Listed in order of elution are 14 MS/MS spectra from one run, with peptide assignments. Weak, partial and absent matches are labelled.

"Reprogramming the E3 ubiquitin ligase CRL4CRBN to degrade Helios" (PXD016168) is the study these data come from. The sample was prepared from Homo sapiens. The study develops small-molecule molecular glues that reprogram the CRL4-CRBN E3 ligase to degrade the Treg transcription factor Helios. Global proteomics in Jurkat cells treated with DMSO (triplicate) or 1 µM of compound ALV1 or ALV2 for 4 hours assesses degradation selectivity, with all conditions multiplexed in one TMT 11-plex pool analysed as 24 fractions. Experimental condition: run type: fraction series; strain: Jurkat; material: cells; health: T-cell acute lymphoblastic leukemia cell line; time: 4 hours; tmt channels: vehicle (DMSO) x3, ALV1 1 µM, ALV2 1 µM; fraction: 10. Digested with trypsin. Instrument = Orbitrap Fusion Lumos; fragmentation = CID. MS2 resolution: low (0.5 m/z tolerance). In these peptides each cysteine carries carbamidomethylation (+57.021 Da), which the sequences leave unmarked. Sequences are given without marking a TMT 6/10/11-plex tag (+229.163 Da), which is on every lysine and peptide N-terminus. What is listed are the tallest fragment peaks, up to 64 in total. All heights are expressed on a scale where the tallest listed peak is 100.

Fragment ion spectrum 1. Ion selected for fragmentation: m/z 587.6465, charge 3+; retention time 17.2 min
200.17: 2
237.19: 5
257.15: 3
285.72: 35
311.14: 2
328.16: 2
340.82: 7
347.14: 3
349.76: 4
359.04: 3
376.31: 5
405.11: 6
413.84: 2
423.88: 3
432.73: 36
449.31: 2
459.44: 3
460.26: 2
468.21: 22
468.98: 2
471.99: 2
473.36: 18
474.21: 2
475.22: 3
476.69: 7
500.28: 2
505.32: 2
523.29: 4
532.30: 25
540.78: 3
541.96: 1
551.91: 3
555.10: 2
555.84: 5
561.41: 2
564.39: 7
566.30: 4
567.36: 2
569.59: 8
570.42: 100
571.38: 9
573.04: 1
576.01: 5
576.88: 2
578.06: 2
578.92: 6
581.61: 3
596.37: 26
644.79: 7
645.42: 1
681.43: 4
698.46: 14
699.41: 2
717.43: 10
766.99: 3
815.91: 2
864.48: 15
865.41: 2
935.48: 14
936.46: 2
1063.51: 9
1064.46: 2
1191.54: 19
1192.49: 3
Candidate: TEEQM(ox)AQQPPK
P(correct): 0.99
Mods: oxidation on M5
Monoisotopic mass: 1759.9180 Da
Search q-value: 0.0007
Precursor neutral mass: 1759.918 Da
Order not shown by the fragments: T1-Q4
Ion assignments: 237.19 y2++ | 285.72 y3++ | 349.76 y4++ | 376.31 y1 | 413.84 y5++ | 423.88 b5-H2O++ | 432.73 b5++ | 459.44 b6-H2O++ | 468.21 b6++ | 473.36 y2 | 474.21 y2 M+1 | 532.30 b7++ | 561.41 a3 | 570.42 y3 | 571.38 y3 M+1 | 596.37 b8++ | 644.79 b9++ | 681.43 y4-NH3 | 698.46 y4 | 717.43 b4 | 864.48 b5 | 865.41 b5 M+1 | 935.48 b6 | 936.46 b6 M+1 | 1063.51 b7 | 1064.46 b7 M+1 | 1191.54 b8 | 1192.49 b8 M+1

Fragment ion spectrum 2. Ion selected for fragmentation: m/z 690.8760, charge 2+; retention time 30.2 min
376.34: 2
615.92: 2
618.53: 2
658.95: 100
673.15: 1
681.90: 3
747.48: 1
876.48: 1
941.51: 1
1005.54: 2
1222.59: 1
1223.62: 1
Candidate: GAM(ox)EELEK
P(correct): 0.90
Mods: oxidation on M3
Monoisotopic mass: 1379.7372 Da
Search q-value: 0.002
Precursor neutral mass: 1379.737 Da
Order not shown by the fragments: G1-E5
Ion assignments: 376.34 y1 | 618.53 y3 | 681.90 prec-H2O++ | 876.48 b6

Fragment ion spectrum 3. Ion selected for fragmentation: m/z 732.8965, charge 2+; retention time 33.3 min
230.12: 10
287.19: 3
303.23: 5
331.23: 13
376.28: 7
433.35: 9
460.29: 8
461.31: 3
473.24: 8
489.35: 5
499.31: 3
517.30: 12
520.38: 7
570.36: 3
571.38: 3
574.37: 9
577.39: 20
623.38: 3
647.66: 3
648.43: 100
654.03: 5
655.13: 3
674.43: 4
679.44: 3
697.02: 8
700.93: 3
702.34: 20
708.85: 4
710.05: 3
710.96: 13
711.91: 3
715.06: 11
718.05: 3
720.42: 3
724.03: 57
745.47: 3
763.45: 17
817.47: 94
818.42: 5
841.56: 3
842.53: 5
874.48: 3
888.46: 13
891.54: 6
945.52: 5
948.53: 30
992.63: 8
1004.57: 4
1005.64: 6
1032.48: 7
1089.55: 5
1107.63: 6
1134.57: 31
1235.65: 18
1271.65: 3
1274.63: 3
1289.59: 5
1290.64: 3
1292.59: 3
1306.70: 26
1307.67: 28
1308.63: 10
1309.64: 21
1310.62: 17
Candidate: TWGQDAGSGK
P(correct): 0.99
Mods: only the fixed ones
Monoisotopic mass: 1463.7774 Da
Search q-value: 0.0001
Precursor neutral mass: 1463.778 Da
Order not shown by the fragments: none
Ion assignments: 303.23 a1 | 331.23 b1 | 376.28 y1 | 433.35 y2 | 489.35 a2 | 499.31 b2-H2O | 517.30 b2 | 520.38 y3 | 574.37 b3 | 577.39 y4 | 648.43 y5 | 674.43 a4 | 702.34 b4 | 724.03 prec-H2O++ | 745.47 y6-H2O | 763.45 y6 | 817.47 b5 | 818.42 b5 M+1 | 874.48 y7-NH3 | 888.46 b6 | 891.54 y7 | 945.52 b7 | 948.53 y8 | 1004.57 a8 | 1032.48 b8 | 1089.55 b9 | 1134.57 y9

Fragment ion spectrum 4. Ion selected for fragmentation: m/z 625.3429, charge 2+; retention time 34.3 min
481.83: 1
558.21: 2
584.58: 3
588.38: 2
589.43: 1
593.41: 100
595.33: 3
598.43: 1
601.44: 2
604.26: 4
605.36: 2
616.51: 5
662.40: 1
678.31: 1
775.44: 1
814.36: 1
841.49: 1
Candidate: TQELNM(ox)LR
P(correct): 0.60
Precursor neutral mass: 1248.671 Da
Ion assignments: 588.38 b3 | 616.51 prec-H2O++

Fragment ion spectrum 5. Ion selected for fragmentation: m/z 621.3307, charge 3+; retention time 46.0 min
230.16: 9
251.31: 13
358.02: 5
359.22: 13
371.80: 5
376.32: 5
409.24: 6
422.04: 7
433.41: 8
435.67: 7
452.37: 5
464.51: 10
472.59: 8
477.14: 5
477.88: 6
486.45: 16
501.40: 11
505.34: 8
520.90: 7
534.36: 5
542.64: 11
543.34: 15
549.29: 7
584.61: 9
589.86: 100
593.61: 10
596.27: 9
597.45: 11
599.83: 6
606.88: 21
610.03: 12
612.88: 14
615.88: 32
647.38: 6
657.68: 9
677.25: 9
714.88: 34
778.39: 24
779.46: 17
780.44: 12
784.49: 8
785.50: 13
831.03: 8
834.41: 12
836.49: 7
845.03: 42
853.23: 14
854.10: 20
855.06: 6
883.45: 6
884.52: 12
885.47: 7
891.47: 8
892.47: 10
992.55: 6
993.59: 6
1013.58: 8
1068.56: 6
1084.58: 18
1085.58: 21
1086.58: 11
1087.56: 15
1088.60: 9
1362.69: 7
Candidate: RDIQQTLTQNMER
P(correct): 0.99
Mods: only the fixed ones
Monoisotopic mass: 1860.9679 Da
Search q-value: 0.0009
Precursor neutral mass: 1860.970 Da
Order not shown by the fragments: R1-D2, I3-Q4, M11-R13
Ion assignments: 251.31 b2++ | 371.80 b4++ | 486.45 b6++ | 501.40 b2 | 549.29 y4 | 584.61 b8-H2O++ | 593.61 b8++ | 596.27 b3-H2O | 597.45 b3-NH3 | 657.68 b9++ | 677.25 y5 | 714.88 b10++ | 778.39 y6 | 891.47 y7 | 992.55 y8 | 1084.58 b7

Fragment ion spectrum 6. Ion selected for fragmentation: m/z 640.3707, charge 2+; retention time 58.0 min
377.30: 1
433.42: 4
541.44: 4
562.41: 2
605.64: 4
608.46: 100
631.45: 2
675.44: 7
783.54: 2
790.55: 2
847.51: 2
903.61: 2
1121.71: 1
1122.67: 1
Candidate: M(ox)IDIEGK
P(correct): 0.90
Mods: oxidation on M1
Monoisotopic mass: 1278.7259 Da
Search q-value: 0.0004
Precursor neutral mass: 1278.727 Da
Order not shown by the fragments: G6-K7
Ion assignments: 377.30 b1 | 433.42 y2 | 562.41 y3 | 631.45 prec-H2O++ | 675.44 y4 | 790.55 y5 | 847.51 b5 | 903.61 y6

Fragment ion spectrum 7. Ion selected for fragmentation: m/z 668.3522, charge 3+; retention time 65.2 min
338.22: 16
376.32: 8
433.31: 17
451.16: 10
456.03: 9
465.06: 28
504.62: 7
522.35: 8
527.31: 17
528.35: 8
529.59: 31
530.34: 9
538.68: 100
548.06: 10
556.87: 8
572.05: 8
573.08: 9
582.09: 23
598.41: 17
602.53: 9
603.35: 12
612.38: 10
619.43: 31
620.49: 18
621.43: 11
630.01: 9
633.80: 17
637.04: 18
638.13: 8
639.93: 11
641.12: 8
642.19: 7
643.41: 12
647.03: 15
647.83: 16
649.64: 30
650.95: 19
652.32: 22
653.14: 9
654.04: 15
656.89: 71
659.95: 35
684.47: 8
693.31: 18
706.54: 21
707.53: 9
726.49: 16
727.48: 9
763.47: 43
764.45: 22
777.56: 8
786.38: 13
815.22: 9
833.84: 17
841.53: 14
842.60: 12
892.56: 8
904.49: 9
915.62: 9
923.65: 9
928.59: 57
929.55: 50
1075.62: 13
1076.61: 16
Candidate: SPLAQDSPSQGSPALYR
P(correct): 0.99
Mods: only the fixed ones
Monoisotopic mass: 2002.0323 Da
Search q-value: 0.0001
Precursor neutral mass: 2002.035 Da
Order not shown by the fragments: S1-L3, P8-S9, A14-L15, Y16-R17
Ion assignments: 338.22 y2 | 433.31 y3-H2O | 504.62 b8-H2O++ | 522.35 y4 | 527.31 b3 | 538.68 y10++ | 556.87 b9++ | 582.09 y11++ | 598.41 b4 | 619.43 y5 | 649.64 b11++ | 706.54 y6 | 707.53 y6 M+1 | 726.49 b5 | 727.48 b5 M+1 | 763.47 y7 | 764.45 y7 M+1 | 841.53 b6 | 928.59 b7 | 1075.62 y10

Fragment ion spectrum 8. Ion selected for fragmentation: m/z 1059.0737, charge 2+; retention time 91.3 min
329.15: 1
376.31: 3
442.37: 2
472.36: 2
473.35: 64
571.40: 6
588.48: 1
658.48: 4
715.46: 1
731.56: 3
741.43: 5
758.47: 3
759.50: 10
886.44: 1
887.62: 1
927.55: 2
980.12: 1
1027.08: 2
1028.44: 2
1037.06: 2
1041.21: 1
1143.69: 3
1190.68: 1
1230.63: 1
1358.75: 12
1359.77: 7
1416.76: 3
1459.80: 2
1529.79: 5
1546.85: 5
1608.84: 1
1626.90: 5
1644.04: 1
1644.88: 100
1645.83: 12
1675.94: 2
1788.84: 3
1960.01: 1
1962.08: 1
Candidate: VLESTPAESSEGLDPK
P(correct): 0.99
Mods: only the fixed ones
Monoisotopic mass: 2116.1305 Da
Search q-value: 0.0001
Precursor neutral mass: 2116.133 Da
Order not shown by the fragments: P6-A7, E8-S9
Ion assignments: 376.31 y1 | 442.37 b2 | 473.35 y2 | 588.48 y3 | 658.48 b4 | 731.56 a5 | 758.47 y5 | 759.50 b5 | 887.62 y6 | 927.55 b7 | 1143.69 b9 | 1190.68 y9 | 1230.63 b10 | 1358.75 y11 | 1359.77 b11 | 1416.76 b12 | 1459.80 y12 | 1546.85 y13 | 1626.90 b14-H2O | 1644.88 b14 | 1645.83 b14 M+1 | 1788.84 y15

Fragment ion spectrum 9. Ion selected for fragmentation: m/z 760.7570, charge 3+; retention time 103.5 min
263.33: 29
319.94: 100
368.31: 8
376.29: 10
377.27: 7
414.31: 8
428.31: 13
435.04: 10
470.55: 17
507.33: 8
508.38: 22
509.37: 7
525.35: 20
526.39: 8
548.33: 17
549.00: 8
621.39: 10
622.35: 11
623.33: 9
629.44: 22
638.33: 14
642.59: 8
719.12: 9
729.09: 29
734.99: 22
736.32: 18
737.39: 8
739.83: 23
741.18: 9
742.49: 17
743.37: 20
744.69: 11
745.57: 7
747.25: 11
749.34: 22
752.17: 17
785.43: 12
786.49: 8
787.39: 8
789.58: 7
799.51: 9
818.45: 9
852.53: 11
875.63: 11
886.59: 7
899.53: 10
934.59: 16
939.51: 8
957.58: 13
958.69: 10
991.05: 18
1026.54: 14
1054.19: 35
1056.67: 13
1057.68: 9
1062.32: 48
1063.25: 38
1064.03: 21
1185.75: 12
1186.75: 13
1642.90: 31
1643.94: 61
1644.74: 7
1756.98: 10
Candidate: ALSQLGSAVEVNEDIPPRR
P(correct): 0.99
Mods: only the fixed ones
Monoisotopic mass: 2279.2436 Da
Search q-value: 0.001
Precursor neutral mass: 2279.249 Da
Order not shown by the fragments: A1-L2, S3-Q4, V11-D14, P17-R19
Ion assignments: 263.33 y4++ | 319.94 y5++ | 414.31 b2 | 428.31 y3 | 507.33 y4-H2O | 525.35 y4 | 526.39 y4 M+1 | 548.33 y9++ | 621.39 y5-NH3 | 629.44 b4 | 638.33 y5 | 742.49 b5 | 799.51 b6 | 886.59 b7 | 939.51 b8-H2O | 957.58 b8 | 958.69 b8 M+1 | 1056.67 b9 | 1057.68 b9 M+1 | 1185.75 b10 | 1642.90 b14

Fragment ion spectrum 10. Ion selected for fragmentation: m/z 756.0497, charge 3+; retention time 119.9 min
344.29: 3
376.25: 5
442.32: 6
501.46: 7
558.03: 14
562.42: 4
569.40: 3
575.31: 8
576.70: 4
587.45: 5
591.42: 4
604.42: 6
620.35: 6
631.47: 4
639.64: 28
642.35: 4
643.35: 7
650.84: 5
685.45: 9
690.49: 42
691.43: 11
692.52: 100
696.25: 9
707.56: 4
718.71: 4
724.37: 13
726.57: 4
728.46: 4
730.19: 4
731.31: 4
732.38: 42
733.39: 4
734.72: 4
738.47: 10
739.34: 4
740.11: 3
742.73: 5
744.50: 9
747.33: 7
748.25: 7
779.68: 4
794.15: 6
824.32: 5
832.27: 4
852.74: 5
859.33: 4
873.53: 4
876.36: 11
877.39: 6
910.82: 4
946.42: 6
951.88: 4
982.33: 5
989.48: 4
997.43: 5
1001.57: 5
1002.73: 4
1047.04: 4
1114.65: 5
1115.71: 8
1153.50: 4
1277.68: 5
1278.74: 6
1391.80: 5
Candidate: TLWNQELYIQQDNSER
P(correct): 0.90
Mods: only the fixed ones
Monoisotopic mass: 2265.1229 Da
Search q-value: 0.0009
Precursor neutral mass: 2265.127 Da
Order not shown by the fragments: T1-N4, Q5-E6, D12-R16
Ion assignments: 558.03 b7++ | 620.35 y5 | 639.64 b8++ | 696.25 b9++ | 731.31 y6-NH3 | 744.50 b4 | 859.33 y7-NH3 | 876.36 y7 | 877.39 y7 M+1 | 989.48 y8 | 1001.57 b6 | 1114.65 b7 | 1277.68 b8

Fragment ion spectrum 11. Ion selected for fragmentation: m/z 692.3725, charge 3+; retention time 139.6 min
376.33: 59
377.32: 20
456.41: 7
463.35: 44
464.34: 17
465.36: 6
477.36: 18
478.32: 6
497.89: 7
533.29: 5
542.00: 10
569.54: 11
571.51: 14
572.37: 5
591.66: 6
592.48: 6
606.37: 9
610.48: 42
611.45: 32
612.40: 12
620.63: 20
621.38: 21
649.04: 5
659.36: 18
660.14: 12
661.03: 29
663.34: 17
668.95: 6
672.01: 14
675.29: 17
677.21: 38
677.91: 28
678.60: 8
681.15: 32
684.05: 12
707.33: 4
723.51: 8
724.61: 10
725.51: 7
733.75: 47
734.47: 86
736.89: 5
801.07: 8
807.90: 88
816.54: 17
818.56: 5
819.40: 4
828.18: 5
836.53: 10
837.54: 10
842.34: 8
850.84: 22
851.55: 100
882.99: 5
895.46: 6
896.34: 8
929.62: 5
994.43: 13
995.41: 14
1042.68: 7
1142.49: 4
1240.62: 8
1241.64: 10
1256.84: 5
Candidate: TITM(ox)ETSDDLLFSK
P(correct): 0.90
Mods: oxidation on M4
Monoisotopic mass: 2074.0910 Da
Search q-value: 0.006
Precursor neutral mass: 2074.096 Da
Order not shown by the fragments: T1-I2, T3-D9
Ion assignments: 376.33 y1 | 377.32 y1 M+1 | 463.35 y2 | 464.34 y2 M+1 | 610.48 y3 | 620.63 b9++ | 677.21 b10++ | 723.51 y4 | 724.61 b11-H2O++ | 733.75 b11++ | 816.54 y12++ | 818.56 y5-H2O | 836.53 y5 | 850.84 b13++

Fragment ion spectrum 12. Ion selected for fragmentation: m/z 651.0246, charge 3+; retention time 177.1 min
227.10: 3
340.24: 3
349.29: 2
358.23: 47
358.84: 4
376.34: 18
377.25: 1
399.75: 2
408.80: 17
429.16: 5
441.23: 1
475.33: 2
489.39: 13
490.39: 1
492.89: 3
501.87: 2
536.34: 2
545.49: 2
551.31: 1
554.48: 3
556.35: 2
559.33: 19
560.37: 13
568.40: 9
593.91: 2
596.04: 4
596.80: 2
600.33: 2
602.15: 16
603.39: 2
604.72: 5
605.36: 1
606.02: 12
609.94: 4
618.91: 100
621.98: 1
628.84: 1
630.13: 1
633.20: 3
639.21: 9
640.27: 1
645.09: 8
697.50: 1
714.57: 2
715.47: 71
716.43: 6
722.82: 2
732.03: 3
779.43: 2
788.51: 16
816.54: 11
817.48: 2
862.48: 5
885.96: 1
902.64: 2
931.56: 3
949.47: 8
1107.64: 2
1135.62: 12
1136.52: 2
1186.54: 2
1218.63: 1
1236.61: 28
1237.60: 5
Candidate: ELFQDSWTPELK
P(correct): 0.99
Mods: only the fixed ones
Monoisotopic mass: 1950.0504 Da
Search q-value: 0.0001
Precursor neutral mass: 1950.052 Da
Order not shown by the fragments: E1-D5, P9-E10
Ion assignments: 358.23 y4++ or y1-H2O | 376.34 y1 | 377.25 y1 M+1 | 408.80 y5++ | 475.33 b6++ | 489.39 y2 | 490.39 y2 M+1 | 492.89 y6-H2O++ | 501.87 y6++ | 536.34 y7-H2O++ | 545.49 y7++ | 559.33 b7-H2O++ | 568.40 b7++ | 593.91 y8-H2O++ | 600.33 y3-H2O | 609.94 b8-H2O++ | 618.91 b8++ | 645.09 prec-H2O+++ | 715.47 y4 | 716.43 y4 M+1 | 816.54 y5 | 817.48 y5 M+1 | 862.48 b5 | 931.56 b6-H2O | 949.47 b6 | 1135.62 b7 | 1136.52 b7 M+1 | 1236.61 b8 | 1237.60 b8 M+1

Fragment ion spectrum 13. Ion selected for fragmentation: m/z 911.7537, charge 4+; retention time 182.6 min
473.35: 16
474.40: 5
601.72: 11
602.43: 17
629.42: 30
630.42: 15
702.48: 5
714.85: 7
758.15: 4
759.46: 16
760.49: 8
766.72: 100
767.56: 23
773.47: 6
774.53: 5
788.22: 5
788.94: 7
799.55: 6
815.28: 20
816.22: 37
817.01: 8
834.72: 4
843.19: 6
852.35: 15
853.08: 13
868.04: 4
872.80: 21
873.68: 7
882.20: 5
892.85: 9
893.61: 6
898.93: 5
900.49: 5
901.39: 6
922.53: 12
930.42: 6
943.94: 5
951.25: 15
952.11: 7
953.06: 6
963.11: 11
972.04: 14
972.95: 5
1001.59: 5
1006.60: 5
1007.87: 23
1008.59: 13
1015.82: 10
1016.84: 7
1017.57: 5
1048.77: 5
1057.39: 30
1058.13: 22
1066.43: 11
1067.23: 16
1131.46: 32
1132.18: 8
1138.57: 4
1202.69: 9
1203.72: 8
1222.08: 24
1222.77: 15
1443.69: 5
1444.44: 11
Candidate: AGSALPGFANSPAGSTSVVLVPPAHGTLVPDGNK
P(correct): 0.90
Mods: only the fixed ones
Monoisotopic mass: 3642.9775 Da
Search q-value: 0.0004
Precursor neutral mass: 3642.986 Da
Order not shown by the fragments: A1-L5, P6-F8, N10-S11, P12-S17, P22-V29, P30-K34
Ion assignments: 473.35 y2-NH3 | 474.40 y2-NH3 M+1 | 629.42 b5 | 630.42 b5 M+1 | 759.46 y5 | 760.49 y5 M+1 | 766.72 y13++ | 816.22 y14++ | 852.35 b17++ | 872.80 y15++ | 930.42 b8 | 951.25 b19++ | 972.04 y17++ | 1001.59 b9 | 1007.87 b20++ | 1057.39 b21++ | 1202.69 b11 | 1203.72 b11 M+1 | 1222.08 y23++

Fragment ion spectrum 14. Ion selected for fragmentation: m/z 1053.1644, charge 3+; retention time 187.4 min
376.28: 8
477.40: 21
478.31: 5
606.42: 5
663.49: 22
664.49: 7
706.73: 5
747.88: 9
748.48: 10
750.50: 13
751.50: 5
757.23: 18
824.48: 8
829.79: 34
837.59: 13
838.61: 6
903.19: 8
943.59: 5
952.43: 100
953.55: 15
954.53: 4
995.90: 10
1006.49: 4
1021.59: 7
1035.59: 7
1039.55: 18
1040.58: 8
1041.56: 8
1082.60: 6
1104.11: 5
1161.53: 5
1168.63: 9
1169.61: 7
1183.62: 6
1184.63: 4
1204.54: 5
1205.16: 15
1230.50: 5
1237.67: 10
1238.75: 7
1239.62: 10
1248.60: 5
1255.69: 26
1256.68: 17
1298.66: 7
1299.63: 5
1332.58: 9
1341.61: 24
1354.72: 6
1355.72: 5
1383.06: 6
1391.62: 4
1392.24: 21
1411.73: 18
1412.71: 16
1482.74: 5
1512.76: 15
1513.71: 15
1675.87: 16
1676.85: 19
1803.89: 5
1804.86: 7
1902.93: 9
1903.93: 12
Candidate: MSATGFEETDLTYQVSESDSSGETK
P(correct): 0.99
Mods: only the fixed ones
Monoisotopic mass: 3156.4698 Da
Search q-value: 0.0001
Precursor neutral mass: 3156.471 Da
Order not shown by the fragments: M1-F6, S18-D19
Ion assignments: 376.28 y1 | 477.40 y2 | 478.31 y2 M+1 | 606.42 y3 | 663.49 y4 | 664.49 y4 M+1 | 747.88 b12-H2O++ | 750.50 y5 | 751.50 y5 M+1 | 757.23 b12++ | 824.48 b6 | 829.79 b13-H2O++ | 837.59 y6 | 952.43 y7 or b15++ | 995.90 b16++ | 1021.59 y8-H2O | 1039.55 y8 | 1040.58 y8 M+1 | 1082.60 b8 | 1168.63 y9 | 1169.61 y9 M+1 | 1183.62 b9 | 1184.63 b9 M+1 | 1204.54 b20++ | 1237.67 y10-H2O | 1238.75 y10-H2O M+1 | 1255.69 y10 | 1256.68 y10 M+1 | 1298.66 b10 | 1299.63 b10 M+1 | 1354.72 y11 | 1391.62 b24++ | 1411.73 b11 | 1412.71 b11 M+1 | 1482.74 y12 | 1512.76 b12 | 1513.71 b12 M+1 | 1675.87 b13 | 1676.85 b13 M+1 | 1803.89 b14 | 1804.86 b14 M+1 | 1902.93 b15 | 1903.93 b15 M+1